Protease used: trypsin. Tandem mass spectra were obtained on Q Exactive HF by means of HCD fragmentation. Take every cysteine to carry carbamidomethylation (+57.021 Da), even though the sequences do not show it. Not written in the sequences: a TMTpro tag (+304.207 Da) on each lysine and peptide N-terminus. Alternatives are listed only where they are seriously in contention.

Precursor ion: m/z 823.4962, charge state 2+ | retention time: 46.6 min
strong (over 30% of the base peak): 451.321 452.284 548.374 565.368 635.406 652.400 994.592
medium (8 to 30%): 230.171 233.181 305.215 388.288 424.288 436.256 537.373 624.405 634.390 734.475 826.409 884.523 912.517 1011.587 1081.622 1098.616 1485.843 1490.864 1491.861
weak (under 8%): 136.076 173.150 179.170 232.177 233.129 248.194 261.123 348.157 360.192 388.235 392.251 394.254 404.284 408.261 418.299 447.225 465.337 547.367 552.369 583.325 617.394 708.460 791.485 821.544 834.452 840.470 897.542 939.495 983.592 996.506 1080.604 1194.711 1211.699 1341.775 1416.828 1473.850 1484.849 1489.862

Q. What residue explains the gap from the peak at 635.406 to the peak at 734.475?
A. Here the gap is 99.069, a match for valine (V) with its residue mass of 99.068.

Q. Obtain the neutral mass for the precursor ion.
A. First m/z − 1.00728, then × 2: 1644.978 Da.

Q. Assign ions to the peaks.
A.
ion	m/z
y1+	451.321
y2+	548.374
y3+	635.406
y4+	734.475
y5+	897.542
y6+	994.592
y7+	1081.622
y8+	1194.711
b1+	452.284
b2+	565.368
b3+	652.400
b5+	912.517
b6+	1011.587
b7+	1098.616
y3-H2O+	617.394
b3-H2O+	634.390
b7-H2O+	1080.604
a1+	424.288
a2+	537.373
a3+	624.405
a5+	884.523
a6+	983.592
int. PY-CO	233.129
int. PY	261.123
int. SPY	348.157
int. PYV	360.192
int. SPYV	447.225
imm Y	136.076
tag ion	305.215

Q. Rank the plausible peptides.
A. FLSPYVSPK, 99%